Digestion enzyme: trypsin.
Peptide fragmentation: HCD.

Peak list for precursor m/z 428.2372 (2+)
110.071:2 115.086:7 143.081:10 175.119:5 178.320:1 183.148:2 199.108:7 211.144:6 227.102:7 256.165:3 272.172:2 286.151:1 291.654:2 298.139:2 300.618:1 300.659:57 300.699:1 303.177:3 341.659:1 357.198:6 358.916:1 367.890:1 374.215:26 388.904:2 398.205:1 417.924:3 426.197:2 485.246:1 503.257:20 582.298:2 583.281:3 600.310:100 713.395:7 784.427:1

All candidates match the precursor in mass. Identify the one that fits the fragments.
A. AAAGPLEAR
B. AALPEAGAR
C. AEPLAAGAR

Final answer: B, AALPEAGAR.

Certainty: 99%
Fragment annotation: a2 at 115.086; b2 at 143.081; y1 at 175.119; LP-CO internal at 183.148; PE-CO internal at 199.108; LP internal at 211.144; PE internal at 227.102; b3 at 256.165; y3-NH3 at 286.151; y6-H2O(2+) at 291.654; PEA internal at 298.139; y6(2+) at 300.659; y3 at 303.177; y7(2+) at 357.198; y4 at 374.215; PEAGA internal at 426.197; y5-H2O at 485.246; y5 at 503.257; y6-H2O at 582.298; y6-NH3 at 583.281; y6 at 600.310; y7 at 713.395; y8 at 784.427